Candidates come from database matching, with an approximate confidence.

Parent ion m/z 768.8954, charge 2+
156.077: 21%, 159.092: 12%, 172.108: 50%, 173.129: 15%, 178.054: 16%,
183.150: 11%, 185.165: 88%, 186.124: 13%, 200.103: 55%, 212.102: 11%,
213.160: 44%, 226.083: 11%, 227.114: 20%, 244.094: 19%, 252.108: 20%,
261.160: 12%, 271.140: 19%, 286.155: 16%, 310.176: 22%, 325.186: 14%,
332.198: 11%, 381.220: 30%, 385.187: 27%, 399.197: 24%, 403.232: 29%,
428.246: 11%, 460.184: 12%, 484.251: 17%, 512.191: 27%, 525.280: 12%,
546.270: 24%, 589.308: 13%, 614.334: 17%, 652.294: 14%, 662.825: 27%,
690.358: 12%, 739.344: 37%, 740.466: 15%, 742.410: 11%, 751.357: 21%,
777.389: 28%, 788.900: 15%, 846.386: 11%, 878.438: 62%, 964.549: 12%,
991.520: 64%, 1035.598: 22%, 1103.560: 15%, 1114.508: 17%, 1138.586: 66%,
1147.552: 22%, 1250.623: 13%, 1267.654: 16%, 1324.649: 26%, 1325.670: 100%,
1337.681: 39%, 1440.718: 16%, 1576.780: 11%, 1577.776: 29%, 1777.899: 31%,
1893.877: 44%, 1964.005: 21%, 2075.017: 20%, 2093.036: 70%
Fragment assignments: y4 = 403.23, y5 +W = 589.31, y6 +T = 690.36, y7 +S = 777.39, y8 +T = 878.44, y9 +L = 991.52, y10 +F = 1138.59, y12 +AQ = 1337.68, b2 +[Carbamidomethyl]-AA = 200.10, b3 +A = 271.14, b4 +Q = 399.20, b5 +F = 546.27, a2 = 172.11, imm W = 159.09
Putative peptide: [Carbamidomethyl]-AAAQFLTSTWGAQK (65%)
Measured neutral mass: 1535.776 Da

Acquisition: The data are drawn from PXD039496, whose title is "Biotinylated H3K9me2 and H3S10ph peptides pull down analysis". This one is from Mus musculus. Sample details: strain: EGFP-SSC cell line; material: spermatogonial stem cell lysate; treatment: H3S10ph peptide bait; time: 48 h differentiation co-culture; extract: biotin-streptavidin peptide pull-down, on-bead digest. Enzyme: trypsin. Instrument used: Orbitrap Fusion Lumos. Where isotope peaks gave a fragment's charge, it was converted to its singly charged m/z.